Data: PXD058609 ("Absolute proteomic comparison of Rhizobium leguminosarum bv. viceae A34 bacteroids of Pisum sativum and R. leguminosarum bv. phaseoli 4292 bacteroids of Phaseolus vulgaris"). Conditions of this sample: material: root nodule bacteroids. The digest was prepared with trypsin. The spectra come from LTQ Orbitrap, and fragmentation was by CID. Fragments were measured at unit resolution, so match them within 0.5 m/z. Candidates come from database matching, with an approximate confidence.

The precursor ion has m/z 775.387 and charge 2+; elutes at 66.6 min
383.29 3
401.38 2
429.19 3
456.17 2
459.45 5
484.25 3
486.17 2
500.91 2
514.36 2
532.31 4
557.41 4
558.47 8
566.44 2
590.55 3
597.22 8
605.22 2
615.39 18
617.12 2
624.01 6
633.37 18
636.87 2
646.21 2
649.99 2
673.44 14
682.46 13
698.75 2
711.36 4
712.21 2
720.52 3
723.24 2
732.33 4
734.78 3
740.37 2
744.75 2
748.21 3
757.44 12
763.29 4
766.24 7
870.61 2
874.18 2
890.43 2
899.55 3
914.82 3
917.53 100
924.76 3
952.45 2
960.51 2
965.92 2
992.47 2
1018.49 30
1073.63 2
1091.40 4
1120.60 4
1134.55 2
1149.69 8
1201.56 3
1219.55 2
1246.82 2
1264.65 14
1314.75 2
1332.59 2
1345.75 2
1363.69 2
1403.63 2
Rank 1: SVVDMTPETMGALAK - 0.99
Mods: none | Molecular formula: C65H112N16O23S2 | Share of listed intensity explained: 67% | Bond coverage: 9 of 14 | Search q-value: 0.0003 | Measured neutral mass: 1548.759 Da | Order taken from the database: S1-V2, P7-T9, G11-A12, A14-K15
Interpreted peaks: 383.29 [b4-H2O], 401.38 [b4], 514.36 [b5-H2O], 532.31 [b5], 590.55 [y6], 605.22 [a6], 615.39 [b6-H2O], 633.37 [b6], 673.44 [y7-H2O or y13-H2O²⁺], 682.46 [y13²⁺], 899.55 [y9-H2O], 917.53 [y9], 960.51 [b9], 1018.49 [y10], 1073.63 [b10-H2O], 1091.40 [b10], 1120.60 [a11], 1149.69 [y11], 1201.56 [b12-H2O], 1219.55 [b12], 1264.65 [y12], 1332.59 [b13], 1345.75 [y13-H2O], 1363.69 [y13]